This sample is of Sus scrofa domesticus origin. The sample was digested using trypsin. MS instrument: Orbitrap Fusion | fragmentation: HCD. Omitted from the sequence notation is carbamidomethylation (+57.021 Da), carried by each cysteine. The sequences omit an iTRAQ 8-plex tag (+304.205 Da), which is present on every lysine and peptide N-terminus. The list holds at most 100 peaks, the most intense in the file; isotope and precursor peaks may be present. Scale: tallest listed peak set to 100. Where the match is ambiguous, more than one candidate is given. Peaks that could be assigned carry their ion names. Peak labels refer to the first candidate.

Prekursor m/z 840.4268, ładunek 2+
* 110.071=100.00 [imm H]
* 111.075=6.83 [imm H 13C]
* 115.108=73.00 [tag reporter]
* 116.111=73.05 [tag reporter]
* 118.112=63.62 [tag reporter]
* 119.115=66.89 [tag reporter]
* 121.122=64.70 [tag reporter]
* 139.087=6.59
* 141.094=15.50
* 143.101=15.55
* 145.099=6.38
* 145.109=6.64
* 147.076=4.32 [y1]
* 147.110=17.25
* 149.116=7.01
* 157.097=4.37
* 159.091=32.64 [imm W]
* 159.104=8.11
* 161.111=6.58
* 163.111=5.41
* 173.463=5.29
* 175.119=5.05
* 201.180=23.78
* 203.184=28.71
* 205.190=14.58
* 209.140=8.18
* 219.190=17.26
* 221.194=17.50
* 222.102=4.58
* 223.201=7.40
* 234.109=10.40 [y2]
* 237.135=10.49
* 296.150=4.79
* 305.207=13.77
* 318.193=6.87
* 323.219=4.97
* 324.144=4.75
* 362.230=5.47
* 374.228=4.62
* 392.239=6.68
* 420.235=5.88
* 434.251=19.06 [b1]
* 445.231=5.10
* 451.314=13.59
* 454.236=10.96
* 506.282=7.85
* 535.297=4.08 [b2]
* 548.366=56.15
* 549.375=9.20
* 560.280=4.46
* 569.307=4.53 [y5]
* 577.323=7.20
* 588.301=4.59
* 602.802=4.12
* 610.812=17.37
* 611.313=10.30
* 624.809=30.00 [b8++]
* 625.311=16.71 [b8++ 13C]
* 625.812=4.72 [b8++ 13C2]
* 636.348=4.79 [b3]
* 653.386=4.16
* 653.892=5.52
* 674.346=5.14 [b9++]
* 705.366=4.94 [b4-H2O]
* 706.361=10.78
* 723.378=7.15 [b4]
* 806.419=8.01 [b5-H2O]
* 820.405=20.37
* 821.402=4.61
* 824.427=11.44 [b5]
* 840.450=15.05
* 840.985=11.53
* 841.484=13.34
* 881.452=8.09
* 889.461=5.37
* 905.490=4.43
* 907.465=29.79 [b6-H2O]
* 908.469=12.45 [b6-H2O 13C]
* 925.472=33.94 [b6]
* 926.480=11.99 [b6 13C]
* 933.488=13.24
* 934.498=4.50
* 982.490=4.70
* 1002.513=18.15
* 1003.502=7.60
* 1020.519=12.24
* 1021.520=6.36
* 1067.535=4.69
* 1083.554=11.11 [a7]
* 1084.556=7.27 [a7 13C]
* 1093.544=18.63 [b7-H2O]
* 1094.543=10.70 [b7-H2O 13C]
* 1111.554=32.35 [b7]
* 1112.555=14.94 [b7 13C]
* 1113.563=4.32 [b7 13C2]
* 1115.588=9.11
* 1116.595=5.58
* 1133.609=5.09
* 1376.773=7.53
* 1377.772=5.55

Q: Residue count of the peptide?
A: A total of 12 residues.

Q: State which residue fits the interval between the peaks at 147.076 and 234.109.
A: The separation is 87.033, consistent with serine (S) at residue mass 87.032.

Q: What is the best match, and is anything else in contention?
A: ETTSTTWHVVSQ
Est. probability: 0.99
Other possibilities: none